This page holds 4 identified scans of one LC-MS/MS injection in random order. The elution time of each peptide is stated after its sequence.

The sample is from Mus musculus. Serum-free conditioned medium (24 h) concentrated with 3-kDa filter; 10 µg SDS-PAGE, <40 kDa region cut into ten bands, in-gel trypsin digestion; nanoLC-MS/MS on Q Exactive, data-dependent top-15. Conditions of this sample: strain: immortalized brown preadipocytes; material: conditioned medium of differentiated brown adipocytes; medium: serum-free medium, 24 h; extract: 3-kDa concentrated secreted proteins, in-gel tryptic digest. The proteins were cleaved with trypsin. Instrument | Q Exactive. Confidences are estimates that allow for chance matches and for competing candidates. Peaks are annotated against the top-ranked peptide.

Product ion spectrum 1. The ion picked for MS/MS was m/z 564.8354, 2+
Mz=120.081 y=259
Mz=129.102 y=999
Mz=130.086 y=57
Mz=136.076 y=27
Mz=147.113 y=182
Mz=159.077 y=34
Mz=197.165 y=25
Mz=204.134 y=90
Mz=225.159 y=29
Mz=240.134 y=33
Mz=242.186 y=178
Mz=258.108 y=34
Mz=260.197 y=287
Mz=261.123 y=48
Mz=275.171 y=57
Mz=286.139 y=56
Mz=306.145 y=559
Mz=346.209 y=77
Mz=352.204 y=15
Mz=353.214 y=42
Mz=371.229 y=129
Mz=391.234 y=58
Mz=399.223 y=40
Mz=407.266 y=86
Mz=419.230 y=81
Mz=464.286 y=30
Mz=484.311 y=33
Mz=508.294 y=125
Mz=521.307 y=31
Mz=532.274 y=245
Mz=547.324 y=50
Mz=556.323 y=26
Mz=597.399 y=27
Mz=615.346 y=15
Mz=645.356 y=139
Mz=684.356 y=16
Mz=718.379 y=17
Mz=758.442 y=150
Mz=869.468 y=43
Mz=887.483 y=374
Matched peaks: 147.113 -> y1; 204.134 -> y2; 275.171 -> y3; 346.209 -> y4; 532.274 -> y6; 645.356 -> y7; 758.442 -> y8; 887.483 -> y9; 508.294 -> y10(2+); 242.186 -> b2; 371.229 -> b3; 484.311 -> b4; 597.399 -> b5; 129.102 -> y1-18; 130.086 -> y1-17; 869.468 -> y9-18; 225.159 -> b2-17; 353.214 -> b3-18; 556.323 -> prec-17(2+); 258.108 -> internal GEA
Best hit: LKELIGEAAGK
Match probability: 99%
Could also be: none
Eluted at 16.9 min

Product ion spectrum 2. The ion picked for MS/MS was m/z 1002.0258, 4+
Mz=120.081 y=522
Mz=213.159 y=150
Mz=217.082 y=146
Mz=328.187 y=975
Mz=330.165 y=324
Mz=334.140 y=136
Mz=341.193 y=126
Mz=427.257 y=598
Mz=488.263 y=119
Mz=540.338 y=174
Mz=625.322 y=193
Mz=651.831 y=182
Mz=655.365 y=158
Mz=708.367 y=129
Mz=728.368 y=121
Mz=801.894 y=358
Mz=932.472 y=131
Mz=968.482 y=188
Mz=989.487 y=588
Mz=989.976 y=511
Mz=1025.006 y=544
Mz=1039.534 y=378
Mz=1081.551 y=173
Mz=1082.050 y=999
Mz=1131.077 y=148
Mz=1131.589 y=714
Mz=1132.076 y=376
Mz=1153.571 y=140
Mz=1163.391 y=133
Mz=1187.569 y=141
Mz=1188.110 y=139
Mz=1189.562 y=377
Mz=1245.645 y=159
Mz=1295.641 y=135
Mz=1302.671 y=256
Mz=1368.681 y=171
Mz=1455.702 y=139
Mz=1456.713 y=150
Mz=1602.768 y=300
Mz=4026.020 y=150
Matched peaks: 341.193 -> y3; 488.263 -> y4; 625.322 -> y5; 968.482 -> y8; 1039.534 -> y9; 1368.681 -> y12; 1455.702 -> y13; 728.368 -> y13(2+); 1602.768 -> y14; 801.894 -> y14(2+); 989.487 -> y17(2+); 1025.006 -> y18(2+); 1081.551 -> y19(2+); 1131.077 -> y20(2+); 1295.641 -> y23(2+); 328.187 -> b3; 427.257 -> b4; 540.338 -> b5; 655.365 -> b6; 1189.562 -> b11; 1302.671 -> b12; 213.159 -> internal IV; 217.082 -> internal TD; 330.165 -> internal ITD; 334.140 -> internal GFE; 120.081 -> imm F; 1456.713 -> y13 iso1
Best hit: VDIVLDNSGFELITDLVLADFLFSSELATEIHFHGK
Match probability: 90%
Could also be: none
Eluted at 25.1 min

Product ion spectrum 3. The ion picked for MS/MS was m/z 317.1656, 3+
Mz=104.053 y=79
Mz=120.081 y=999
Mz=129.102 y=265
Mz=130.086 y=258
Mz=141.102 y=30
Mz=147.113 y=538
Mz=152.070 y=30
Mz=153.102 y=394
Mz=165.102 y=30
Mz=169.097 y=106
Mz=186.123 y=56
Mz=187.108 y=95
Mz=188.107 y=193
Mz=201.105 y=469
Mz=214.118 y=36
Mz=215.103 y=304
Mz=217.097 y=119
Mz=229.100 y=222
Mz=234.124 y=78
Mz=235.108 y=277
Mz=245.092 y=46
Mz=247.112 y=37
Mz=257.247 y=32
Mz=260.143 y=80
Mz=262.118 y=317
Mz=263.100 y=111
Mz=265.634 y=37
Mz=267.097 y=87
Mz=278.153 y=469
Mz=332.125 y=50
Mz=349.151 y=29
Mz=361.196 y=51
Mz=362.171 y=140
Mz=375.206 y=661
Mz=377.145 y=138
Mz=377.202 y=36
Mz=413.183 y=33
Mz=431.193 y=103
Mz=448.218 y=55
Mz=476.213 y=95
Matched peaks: 147.113 -> y1; 278.153 -> y2; 375.206 -> y3; 188.107 -> y3(2+); 215.103 -> b2; 362.171 -> b3; 476.213 -> b4; 129.102 -> y1-18; 130.086 -> y1-17; 260.143 -> y2-18; 187.108 -> a2; 448.218 -> a4; 186.123 -> internal NV-28; 201.105 -> internal PM-28; 214.118 -> internal NV; 229.100 -> internal PM; 234.124 -> internal FN-28; 235.108 -> internal DF-28; 262.118 -> internal FN; 263.100 -> internal DF; 377.145 -> internal DFN; 104.053 -> imm M; 120.081 -> imm F
Best hit: VDFNVPMK
Match probability: 99%
Could also be: none
Eluted at 20.5 min

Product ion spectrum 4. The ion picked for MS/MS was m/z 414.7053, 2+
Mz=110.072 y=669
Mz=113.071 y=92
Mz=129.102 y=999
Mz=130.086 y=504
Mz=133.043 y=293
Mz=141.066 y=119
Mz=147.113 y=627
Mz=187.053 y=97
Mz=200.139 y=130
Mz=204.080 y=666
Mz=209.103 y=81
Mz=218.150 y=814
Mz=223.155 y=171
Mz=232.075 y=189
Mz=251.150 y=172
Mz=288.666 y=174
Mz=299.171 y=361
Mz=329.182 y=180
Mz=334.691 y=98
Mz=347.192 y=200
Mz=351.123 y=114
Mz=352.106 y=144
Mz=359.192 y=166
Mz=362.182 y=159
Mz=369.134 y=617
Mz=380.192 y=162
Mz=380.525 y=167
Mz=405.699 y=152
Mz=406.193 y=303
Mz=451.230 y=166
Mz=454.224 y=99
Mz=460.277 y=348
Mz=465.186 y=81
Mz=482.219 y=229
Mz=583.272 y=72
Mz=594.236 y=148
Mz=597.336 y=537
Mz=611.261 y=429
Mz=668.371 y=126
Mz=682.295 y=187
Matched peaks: 147.113 -> y1; 218.150 -> y2; 347.192 -> y3; 460.277 -> y4; 597.336 -> y5; 299.171 -> y5(2+); 668.371 -> y6; 334.691 -> y6(2+); 232.075 -> b2; 369.134 -> b3; 482.219 -> b4; 611.261 -> b5; 682.295 -> b6; 129.102 -> y1-18; 130.086 -> y1-17; 200.139 -> y2-18; 329.182 -> y3-18; 351.123 -> b3-18; 133.043 -> a1; 204.080 -> a2; 454.224 -> a4; 405.699 -> prec-18(2+); 406.193 -> prec-17(2+); 209.103 -> internal AH; 223.155 -> internal HI-28; 251.150 -> internal HI; 362.182 -> internal HIE-18; 380.192 -> internal HIE; 451.230 -> internal AHIE; 110.072 -> imm H
Best hit: C[Carbamidomethyl]AHIEAK
Match probability: 99%
Could also be: none
Eluted at 11.5 min